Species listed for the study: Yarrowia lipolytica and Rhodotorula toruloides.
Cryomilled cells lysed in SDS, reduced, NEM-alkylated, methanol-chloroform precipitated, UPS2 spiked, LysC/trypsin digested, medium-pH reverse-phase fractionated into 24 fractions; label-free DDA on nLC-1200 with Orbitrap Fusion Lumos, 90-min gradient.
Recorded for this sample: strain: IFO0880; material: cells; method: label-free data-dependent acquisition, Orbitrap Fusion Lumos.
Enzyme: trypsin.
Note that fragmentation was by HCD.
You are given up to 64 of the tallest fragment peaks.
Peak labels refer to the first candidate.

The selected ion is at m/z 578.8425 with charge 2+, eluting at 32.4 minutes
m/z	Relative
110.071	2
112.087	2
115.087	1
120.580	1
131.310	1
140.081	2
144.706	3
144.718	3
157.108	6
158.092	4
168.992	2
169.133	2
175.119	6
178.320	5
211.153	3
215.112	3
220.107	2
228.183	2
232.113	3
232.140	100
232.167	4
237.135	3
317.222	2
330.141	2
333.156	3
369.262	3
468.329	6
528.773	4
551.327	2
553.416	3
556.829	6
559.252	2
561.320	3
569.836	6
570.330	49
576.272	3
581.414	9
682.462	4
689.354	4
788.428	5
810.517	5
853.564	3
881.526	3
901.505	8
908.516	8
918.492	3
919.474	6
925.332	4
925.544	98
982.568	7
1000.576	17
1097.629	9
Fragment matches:
y1 +R: 175.12
y2 +G: 232.14
y5 +TQD: 576.27
y6 +I: 689.35
y7 +V: 788.43
y8 +L: 901.51
y9 +V: 1000.58
b3 +RVL: 369.26
b4 +V: 468.33
b5 +I: 581.41
b6 +T: 682.46
b7 +Q: 810.52
b8 +D: 925.54
b9 +G: 982.57
y1-H2O: 157.11
y1-NH3: 158.09
y2-NH3: 215.11
y3-NH3: 330.14
y5-NH3: 559.25
b8-NH3: 908.52
a2: 228.18
a5: 553.42
p-H2O++: 569.84
p-NH3++: 570.33
imm(R-NH3): 112.09
Rank 1: RVLVITQDGR
Estimated probability: 99%
Runners-up: none
Modified residues: none; Chemical formula: C49H89N17O15; Calculated monoisotopic mass: 1155.6724 Da; Precursor error: -1.7 ppm; Share of listed intensity explained: 81%; Cleavages seen: 9 of 9; Protein: LSM2-LSM8 complex subunit LSM8 (LSM8, A0A061B9W7); Species: Rhodotorula toruloides; Precursor neutral mass: 1155.670 Da; Order taken from the database: none